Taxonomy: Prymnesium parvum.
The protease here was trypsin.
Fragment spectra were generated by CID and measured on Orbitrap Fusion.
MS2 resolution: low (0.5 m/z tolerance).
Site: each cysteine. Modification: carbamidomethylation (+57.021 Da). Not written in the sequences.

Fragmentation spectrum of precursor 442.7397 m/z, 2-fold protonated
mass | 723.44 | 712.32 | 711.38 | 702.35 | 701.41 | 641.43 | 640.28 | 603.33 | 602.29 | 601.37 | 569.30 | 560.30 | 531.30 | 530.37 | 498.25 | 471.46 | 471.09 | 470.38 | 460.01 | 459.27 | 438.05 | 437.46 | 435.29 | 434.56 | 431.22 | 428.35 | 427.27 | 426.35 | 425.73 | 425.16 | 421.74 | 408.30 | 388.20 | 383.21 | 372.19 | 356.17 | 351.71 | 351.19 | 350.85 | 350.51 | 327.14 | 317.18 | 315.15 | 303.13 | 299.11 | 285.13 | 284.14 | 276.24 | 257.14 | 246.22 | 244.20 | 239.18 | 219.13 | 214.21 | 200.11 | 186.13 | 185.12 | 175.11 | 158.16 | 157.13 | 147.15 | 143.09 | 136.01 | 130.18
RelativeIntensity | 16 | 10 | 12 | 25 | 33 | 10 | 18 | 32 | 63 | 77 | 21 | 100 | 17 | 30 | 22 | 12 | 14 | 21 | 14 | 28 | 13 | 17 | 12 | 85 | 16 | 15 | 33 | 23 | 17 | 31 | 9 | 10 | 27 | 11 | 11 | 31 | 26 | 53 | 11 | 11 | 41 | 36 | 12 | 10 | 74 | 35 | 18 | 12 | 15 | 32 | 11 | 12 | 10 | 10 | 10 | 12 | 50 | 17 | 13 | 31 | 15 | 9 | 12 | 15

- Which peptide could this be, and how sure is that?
  1) ALVMSHAR (95%)

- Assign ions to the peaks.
  601.37 -> y5 | 185.12 -> b2 | 246.22 -> y2 | 157.13 -> a2 or y1-H2O | 470.38 -> y4 | 284.14 -> b3 | 175.11 -> y1 | 350.85 -> y6²⁺ | 383.21 -> y3

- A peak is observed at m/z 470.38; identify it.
  m/z 470.38 is assigned as y4, that is, the last 4 residues (SHAR), charge 1+.

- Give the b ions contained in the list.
  b2 and b3.